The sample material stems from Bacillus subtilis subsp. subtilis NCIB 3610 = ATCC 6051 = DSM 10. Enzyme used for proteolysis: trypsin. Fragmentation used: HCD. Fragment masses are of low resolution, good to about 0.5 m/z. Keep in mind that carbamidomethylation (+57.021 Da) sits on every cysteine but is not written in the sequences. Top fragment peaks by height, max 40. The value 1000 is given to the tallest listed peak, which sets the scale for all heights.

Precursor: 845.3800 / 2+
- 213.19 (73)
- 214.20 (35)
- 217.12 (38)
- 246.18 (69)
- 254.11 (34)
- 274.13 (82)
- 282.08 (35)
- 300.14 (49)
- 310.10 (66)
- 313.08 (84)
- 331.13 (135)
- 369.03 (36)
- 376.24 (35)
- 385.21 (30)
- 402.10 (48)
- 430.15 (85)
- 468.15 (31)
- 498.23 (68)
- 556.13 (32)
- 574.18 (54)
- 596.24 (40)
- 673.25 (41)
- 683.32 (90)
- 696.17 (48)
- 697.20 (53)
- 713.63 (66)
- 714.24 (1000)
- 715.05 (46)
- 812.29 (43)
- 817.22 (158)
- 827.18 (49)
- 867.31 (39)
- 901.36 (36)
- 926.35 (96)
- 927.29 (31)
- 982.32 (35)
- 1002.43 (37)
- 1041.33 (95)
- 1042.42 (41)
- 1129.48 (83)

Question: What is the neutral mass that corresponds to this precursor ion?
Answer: 1688.745 Da, calculated as (m/z − 1.00728) × 2.

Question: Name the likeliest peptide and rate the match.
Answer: DTNVMFDGHVTYYK, 99%

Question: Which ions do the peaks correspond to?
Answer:
331.13 → b3
430.15 → b4
313.08 → b3-H2O
1129.48 → y9
310.10 → y2
574.18 → y4
402.10 → a4
673.25 → y5
867.31 → y7
217.12 → b2
982.32 → y8

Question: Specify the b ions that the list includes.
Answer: b2, b3 and b4.

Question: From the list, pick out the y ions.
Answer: y2, y4, y5, y7, y8 and y9.

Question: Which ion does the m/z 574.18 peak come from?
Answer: The peak at m/z 574.18 is assigned to y4, which represents the last 4 residues (TYYK), charge 1+.

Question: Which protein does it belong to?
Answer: Putative lipoprotein YvcA (yvcA, O06965), residues 115 to 128.